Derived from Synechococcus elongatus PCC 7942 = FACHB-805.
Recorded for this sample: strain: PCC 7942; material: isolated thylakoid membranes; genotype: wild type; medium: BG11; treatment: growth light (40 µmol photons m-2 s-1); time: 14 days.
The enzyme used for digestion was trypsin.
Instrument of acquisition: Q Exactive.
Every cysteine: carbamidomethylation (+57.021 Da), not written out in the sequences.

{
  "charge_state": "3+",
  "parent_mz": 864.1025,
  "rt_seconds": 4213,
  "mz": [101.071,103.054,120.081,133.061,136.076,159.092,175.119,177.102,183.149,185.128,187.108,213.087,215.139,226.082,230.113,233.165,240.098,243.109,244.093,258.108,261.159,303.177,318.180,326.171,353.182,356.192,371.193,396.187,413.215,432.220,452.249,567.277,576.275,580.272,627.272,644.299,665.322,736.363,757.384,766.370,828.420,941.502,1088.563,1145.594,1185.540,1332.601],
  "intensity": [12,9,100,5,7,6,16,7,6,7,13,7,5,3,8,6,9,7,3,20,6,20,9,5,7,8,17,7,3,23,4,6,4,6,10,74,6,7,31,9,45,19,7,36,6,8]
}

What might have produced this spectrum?
* QNLGPTAASSSGGGFIGFLALPDEQR | very high

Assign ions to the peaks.
101.071 a1, 120.081 imm(F), 175.119 y1, 185.128 int(LA), 213.087 int(PD), 226.082 b2-17, 230.113 int(AAS), 233.165 int(FI-28), 240.098 int(EQ-18), 243.109 b2, 258.108 int(EQ), 261.159 int(FI), 303.177 y2, 318.180 int(GFI), 326.171 int(LPD), 356.192 b3, 396.187 b4-17, 413.215 b4, 432.220 y3, 627.272 y5-17, 644.299 y5, 665.322 b7-17, 736.363 b8-17, 757.384 y6, 828.420 y7, 941.502 y8, 1088.563 y9, 1145.594 y10, 1185.540 b14

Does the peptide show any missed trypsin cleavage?
None were missed.

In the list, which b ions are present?
b2, b3, b4 and b14.

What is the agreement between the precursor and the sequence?
Theory gives m/z 864.1014; the error is then +1.3 ppm.